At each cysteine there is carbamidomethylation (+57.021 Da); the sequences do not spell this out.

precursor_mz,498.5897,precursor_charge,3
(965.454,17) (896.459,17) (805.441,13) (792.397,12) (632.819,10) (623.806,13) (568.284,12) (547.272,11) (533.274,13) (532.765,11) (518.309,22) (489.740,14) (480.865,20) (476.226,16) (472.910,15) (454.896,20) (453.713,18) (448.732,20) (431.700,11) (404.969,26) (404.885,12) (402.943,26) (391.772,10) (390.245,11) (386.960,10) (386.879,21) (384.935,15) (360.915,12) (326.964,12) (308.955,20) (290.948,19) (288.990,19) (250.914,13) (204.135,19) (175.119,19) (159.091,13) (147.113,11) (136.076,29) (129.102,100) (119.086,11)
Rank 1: TKEAVCTWQSKR
Certainty: 99%
Mods: only the fixed ones; Chemical formula: C63H104N20O20S; Share of listed intensity explained: 20%; Cleavages seen: 8 of 11; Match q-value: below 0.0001; Order not fixed by the main ion series: T1-K2, T7-W8, S10-K11
Peak labels:
* 159.091 = imm(W)
* 175.119 = y1
* 390.245 = y3
* 518.309 = y4
* 532.765 = y8++
* 568.284 = y9++
* 623.806 = y10-H2O++
* 632.819 = y10++
* 805.441 = y6
* 965.454 = y7

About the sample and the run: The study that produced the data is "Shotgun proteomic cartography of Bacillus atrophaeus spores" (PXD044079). The sample material stems from Bacillus atrophaeus ATCC 9372. Experimental condition: strain: ATCC 9372; material: spores; extract: SDS-PAGE single band, trypsin digest. The digest was prepared with trypsin. Data were collected on Q Exactive HF.